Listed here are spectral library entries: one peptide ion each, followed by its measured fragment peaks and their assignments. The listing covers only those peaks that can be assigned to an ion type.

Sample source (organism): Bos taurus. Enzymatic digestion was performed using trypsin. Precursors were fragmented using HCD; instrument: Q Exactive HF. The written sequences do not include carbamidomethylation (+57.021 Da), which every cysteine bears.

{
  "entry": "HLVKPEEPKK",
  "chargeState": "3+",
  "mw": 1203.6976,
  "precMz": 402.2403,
  "mass_to_charge": [110.07,129.10,251.15,223.16,226.16,147.11,350.22,332.21,727.40,130.09,372.26,364.20,356.15,396.57,833.45,227.10,630.35,199.11,288.19,417.24],
  "rel_int": [100,90,55,52,47,40,29,25,24,22,16,14,14,14,13,10,9,8,8,7],
  "assignment": ["imm(H)","y1-H2O","b2","a2","internal-KP","y1","b3","b3-H2O","y6","y1-NH3","y3","y6^2","internal-PEE","parent-NH3^3","b7","internal-PE","y5","internal-PE-CO","b5^2","b7^2"]
}
Est. probability: 0.99

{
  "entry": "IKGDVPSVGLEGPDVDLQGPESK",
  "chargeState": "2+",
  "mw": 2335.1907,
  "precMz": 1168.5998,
  "mass_to_charge": [1824.91,517.26,1541.75,513.30,1823.91,1242.60,758.40,1540.75,796.46,1241.60,400.22,414.23,129.10,485.31,460.24,1184.58,873.43,234.15,628.30,1160.09,1370.65,1096.61,242.19,973.51,697.39,972.50,1095.61,912.45,1483.72,272.12,645.32,1578.78,1353.63,1806.88,283.14,855.42],
  "rel_int": [100,66,53,53,48,37,35,34,32,31,25,25,21,21,19,17,17,16,15,15,14,14,14,12,12,11,11,10,10,10,10,9,8,8,7,7],
  "assignment": ["y18 M+1","y5","y15 M+1","b5","y18","y12 M+1","y7","y15","b8","y12","internal-KGDV","b4","y1-H2O","a5","y4","y11","y8","y2","y6-NH3","parent-NH3^2","y13","b11 M+1","b2","y9 M+1","b7","y9","b11","y18^2","y14","internal-GDV","y6","b16","y13-NH3","y18-NH3","internal-QGP","y8-H2O"]
}
Est. probability: 0.99